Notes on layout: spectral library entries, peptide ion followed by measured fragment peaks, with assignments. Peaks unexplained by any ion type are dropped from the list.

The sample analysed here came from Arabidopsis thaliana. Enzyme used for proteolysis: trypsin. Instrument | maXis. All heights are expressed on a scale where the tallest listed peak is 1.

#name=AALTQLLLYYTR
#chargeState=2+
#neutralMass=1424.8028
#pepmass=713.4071
#Product m/z;relative abundance;Annotation
256.167;0.090;b3
339.206;0.088;b4-H2O
357.211;0.122;b4
439.231;0.200;y3
485.272;0.068;b5
580.346;0.068;b6-H2O
598.355;0.215;b6
602.290;0.556;y4
711.434;0.062;b7
715.378;0.698;y5
828.460;1.000;y6
941.543;0.818;y7
1052.581;0.147;y8-NH3
1069.600;0.446;y8
1170.650;0.217;y9
//
Chance of being right: 99%